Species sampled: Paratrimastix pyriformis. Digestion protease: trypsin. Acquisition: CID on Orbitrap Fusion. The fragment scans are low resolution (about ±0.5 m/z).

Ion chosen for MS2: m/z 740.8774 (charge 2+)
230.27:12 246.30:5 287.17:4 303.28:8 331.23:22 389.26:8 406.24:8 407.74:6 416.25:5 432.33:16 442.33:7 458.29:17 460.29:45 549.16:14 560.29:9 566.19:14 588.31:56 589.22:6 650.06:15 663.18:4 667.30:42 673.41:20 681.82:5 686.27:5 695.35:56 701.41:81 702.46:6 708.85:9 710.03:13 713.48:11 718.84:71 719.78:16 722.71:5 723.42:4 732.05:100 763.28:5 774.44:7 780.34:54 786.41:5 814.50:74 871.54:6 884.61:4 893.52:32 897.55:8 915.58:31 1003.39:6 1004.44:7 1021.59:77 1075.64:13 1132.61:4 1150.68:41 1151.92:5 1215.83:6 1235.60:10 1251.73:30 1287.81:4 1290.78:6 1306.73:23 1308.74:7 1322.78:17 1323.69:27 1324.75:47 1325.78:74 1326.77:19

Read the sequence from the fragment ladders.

With a charge of 2+, the precursor at m/z 740.8774 amounts to 1479.740 Da as a neutral molecule.

y-ion ladder, read starting at the C-terminus, from H2O plus a proton (19.018):
y2 246.30: +227.28 = a gap consistent with A + R, or L/I + N, or Q + V
y3 406.24: +159.94 = C(+57.02)
y4 566.19: +159.95 = C(+57.02)
y5 667.30: +101.11 = T
y6 780.34: +113.04 = L/I
y7 893.52: +113.18 = L/I
y8 1021.59: +128.07 = Q
y9 1150.68: +129.09 = E
Mass difference, last y ion to MH+: 330.07 = T with the terminal +229.16

b-ion series, N-terminus onward, starting at 1.007 (a proton):
b1 331.23: +330.22 = T with the terminal +229.16
b2 460.29: +129.06 = E
b3 588.31: +128.02 = Q
b4 701.41: +113.10 = L/I
b5 814.50: +113.09 = L/I
b6 915.58: +101.08 = T
b7 1075.64: +160.06 = C(+57.02)
b8 1235.60: +159.96 = C(+57.02)
b9 1306.73: +71.13 = A
Going from the last b ion to the whole peptide (MH+ minus water): 156.01 = R

So the match is [TMT6plex]-TEQIITC[Carbamidomethyl]C[Carbamidomethyl]AR, and its mass works out to 1479.738 Da. Caveat: nothing in these steps tells L from I.

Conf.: 0.99
Marked peaks: p-H2O++ 732.05, b4 701.41, y8 1021.59, b5 814.50, b3 588.31, y6 780.34, b2 460.29, y5 667.30, y9 1150.68, y7 893.52, b6 915.58, b9 1306.73, b1 331.23, a4 673.41, a2 432.33, y4-NH3 549.16, y4 566.19, b7 1075.64, b8 1235.60, a3 560.29, a1 303.28, y3-NH3 389.26, b6-H2O 897.55, y3 406.24, y8-NH3 1004.44, b2-H2O 442.33, b4 13C 702.46, b3 13C 589.22, y6-NH3 763.28, y2 246.30, y9-H2O 1132.61